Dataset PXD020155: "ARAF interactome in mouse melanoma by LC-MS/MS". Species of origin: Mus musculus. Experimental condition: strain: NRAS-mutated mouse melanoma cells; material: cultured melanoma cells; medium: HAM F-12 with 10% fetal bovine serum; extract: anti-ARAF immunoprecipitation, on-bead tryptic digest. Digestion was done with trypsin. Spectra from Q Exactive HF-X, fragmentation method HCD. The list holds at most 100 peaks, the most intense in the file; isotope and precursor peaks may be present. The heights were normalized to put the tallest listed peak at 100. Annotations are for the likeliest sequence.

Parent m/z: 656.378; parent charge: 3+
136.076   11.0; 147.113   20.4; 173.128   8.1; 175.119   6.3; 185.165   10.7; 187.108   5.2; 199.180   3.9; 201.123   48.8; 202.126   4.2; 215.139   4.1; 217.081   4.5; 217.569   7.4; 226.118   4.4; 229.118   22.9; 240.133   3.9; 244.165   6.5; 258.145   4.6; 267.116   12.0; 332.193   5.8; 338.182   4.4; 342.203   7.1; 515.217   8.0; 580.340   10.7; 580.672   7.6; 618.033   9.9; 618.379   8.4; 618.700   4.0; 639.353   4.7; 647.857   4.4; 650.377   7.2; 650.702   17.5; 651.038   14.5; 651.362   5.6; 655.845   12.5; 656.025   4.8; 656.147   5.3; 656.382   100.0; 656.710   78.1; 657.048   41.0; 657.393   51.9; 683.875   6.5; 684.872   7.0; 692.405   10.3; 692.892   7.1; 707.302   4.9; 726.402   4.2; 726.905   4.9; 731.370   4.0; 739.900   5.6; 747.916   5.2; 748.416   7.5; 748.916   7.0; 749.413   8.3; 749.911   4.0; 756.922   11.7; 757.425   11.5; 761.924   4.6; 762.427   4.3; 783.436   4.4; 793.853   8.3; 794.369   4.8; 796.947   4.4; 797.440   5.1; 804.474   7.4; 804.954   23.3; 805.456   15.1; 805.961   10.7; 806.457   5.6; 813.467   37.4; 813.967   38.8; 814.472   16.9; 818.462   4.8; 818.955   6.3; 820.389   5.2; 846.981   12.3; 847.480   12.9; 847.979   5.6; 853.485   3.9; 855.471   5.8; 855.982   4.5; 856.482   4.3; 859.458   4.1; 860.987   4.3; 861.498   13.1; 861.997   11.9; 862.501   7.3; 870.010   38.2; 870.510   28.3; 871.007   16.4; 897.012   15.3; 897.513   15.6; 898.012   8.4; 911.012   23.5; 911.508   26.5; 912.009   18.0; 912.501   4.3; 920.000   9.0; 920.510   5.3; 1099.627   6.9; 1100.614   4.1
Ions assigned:
147.113  y1
201.123  a2
202.126  a2 M+1
215.139  TI internal
229.118  b2
258.145  y2-NH3
332.193  y3
342.203  b3
580.340  y14(3+)
580.672  y14(3+) M+1
618.033  y15(3+)
650.377  precursor-H2O(3+)
650.702  precursor-NH3(3+)
651.038  precursor-NH3(3+) M+1
656.382  precursor(3+)
692.405  y11(2+)
747.916  y12-H2O(2+)
748.416  y12-NH3(2+)
748.916  y12-NH3(2+) M+1
749.413  y12-NH3(2+) M+2
749.911  y12-NH3(2+) M+3
756.922  y12(2+)
757.425  y12(2+) M+1
761.924  b12(2+)
762.427  b12(2+) M+1
804.954  y13-NH3(2+)
805.456  y13-NH3(2+) M+1
805.961  y13-NH3(2+) M+2
806.457  y13-NH3(2+) M+3
813.467  y13(2+)
813.967  y13(2+) M+1
814.472  y13(2+) M+2
818.462  b13(2+)
846.981  b14(2+)
847.480  b14(2+) M+1
847.979  b14(2+) M+2
861.498  y14-NH3(2+)
861.997  y14-NH3(2+) M+1
862.501  y14-NH3(2+) M+2
870.010  y14(2+)
870.510  y14(2+) M+1
871.007  y14(2+) M+2
911.012  b15(2+)
911.508  b15(2+) M+1
912.009  b15(2+) M+2
1099.627  y9
First choice: DLIIEQRFHRTIIGQK (confident)
Mods: none | Chemical formula: C88H147N27O24 | Theoretical neutral mass: 1966.1112 Da | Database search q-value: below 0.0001 | Protein match: Vigilin (Hdlbp, Q8VDJ3) | Protein positions: 511-526 | Observed mass: 1966.112 Da | Stretches of unproven order: Q6-R7, F8-I12